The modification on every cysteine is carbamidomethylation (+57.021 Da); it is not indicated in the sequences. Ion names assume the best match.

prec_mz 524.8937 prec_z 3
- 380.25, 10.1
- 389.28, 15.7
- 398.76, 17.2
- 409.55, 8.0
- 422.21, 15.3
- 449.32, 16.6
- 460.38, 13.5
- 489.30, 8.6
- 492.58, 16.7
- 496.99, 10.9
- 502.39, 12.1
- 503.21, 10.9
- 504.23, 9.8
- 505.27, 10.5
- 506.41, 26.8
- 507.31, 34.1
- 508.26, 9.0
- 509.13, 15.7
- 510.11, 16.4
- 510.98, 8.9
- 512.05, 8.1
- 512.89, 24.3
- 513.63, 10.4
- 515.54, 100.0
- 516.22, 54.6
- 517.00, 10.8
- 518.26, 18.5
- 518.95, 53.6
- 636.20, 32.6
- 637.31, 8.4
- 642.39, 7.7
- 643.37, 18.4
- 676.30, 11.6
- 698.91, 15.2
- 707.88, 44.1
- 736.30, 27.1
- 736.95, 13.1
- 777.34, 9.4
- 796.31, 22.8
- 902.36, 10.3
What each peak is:
422.21,y3
636.20,y5
796.31,y6
398.76,y6²⁺
449.32,y7²⁺
643.37,y10²⁺
707.88,y11²⁺
736.30,y12²⁺
676.30,b6
777.34,b7
389.28,b7²⁺
380.25,b7-H2O²⁺
460.38,b8-H2O²⁺
518.95,precursor-H2O³⁺
637.31,y5 13C
Proposed sequence: TGEKPYTCDVCDK (prob. 99%)
Theoretical neutral mass: 1571.6596 Da
Precursor neutral mass: 1571.659 Da
Cleavage: one end was not made by the enzyme
Stretches of unproven order: K4-Y6, D9-V10, C11-K13

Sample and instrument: Recorded for this sample: run type: standard; material: synthetic tryptic peptide pool. Run on Orbitrap Fusion ETD, fragmented with CID. Expect fragment mass errors of up to 0.5 m/z. The peptides are synthetic standards.